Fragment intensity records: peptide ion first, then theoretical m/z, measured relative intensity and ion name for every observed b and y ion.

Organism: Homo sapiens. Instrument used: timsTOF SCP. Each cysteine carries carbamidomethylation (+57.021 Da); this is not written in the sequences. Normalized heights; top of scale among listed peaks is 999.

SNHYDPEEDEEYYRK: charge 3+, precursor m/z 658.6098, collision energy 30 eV
[
315.174 (645) = y4++;
339.141 (967) = b3;
357.646 (506) = b6++;
422.167 (613) = b7++;
444.217 (689) = y6++;
466.277 (531) = y3;
486.688 (303) = b8++;
501.730 (708) = y7++;
502.204 (519) = b4;
544.202 (999) = b9++;
566.251 (784) = y8++;
617.231 (759) = b5;
629.341 (664) = y4;
630.773 (519) = y9++;
673.244 (670) = b11++;
679.299 (538) = y10++;
714.284 (506) = b6;
736.812 (892) = y11++;
758.383 (942) = y5;
818.344 (727) = y12++;
843.327 (253) = b7;
886.874 (658) = y13++;
887.426 (480) = y6;
972.369 (373) = b8;
1002.453 (278) = y7;
1087.396 (430) = b9;
1357.591 (247) = y10
]

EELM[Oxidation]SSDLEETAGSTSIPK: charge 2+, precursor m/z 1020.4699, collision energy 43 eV
[
244.166 (626) = y2;
357.250 (396) = y3;
372.177 (666) = b3;
444.282 (539) = y4;
519.212 (999) = b4;
545.329 (650) = y5;
632.361 (468) = y6;
689.383 (491) = y7;
760.420 (222) = y8;
808.303 (626) = b7;
861.468 (389) = y9;
1119.553 (500) = y11;
1232.637 (87) = y12
]

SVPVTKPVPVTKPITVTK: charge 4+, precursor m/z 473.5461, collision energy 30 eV
[
248.160 (639) = y2;
329.710 (999) = y6++;
393.758 (440) = y7++;
444.282 (706) = y8++;
448.277 (713) = y4;
542.342 (839) = y10++;
561.361 (373) = y5;
658.413 (586) = y6;
786.508 (326) = y7;
887.556 (639) = y8;
986.624 (333) = y9;
1083.677 (340) = y10
]